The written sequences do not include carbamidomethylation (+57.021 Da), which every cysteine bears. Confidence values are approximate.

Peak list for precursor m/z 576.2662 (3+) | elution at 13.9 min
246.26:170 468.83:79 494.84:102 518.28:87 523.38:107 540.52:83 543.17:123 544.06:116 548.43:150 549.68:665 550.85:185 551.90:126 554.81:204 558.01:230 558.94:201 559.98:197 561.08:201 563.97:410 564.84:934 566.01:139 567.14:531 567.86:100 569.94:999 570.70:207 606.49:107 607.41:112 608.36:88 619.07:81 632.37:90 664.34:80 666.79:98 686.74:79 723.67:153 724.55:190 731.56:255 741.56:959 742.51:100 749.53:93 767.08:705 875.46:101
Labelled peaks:
y2 +VK: 246.26
y6: 632.37
y13++: 731.56
y14++ +A: 767.08
b10++: 548.43
b14++: 741.56
b14+++: 494.84
y11-H2O++ or b6-H2O: 607.41
Putative IDs:
* GHAMVEEGHFAAEDVK [fairly confident]
Modified residues: none
Elemental formula: C74H111N21O25S
Explained intensity: 26%
From protein: Spectrin alpha chain, non-erythrocytic 1 (SPTAN1, A0A3Q2LB26)
Protein positions: 847-862
Protein's organism: Equus caballus
Neutral mass: 1725.777 Da

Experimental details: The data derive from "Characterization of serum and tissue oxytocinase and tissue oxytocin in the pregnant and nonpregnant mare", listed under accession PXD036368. This one is from Equus caballus. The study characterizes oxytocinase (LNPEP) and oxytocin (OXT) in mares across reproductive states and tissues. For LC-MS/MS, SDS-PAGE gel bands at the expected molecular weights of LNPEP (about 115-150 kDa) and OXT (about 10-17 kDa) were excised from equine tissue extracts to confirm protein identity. Protein digestion was performed with trypsin. Mass spectrometer: Orbitrap Fusion. Fragment masses are of low resolution, good to about 0.5 m/z.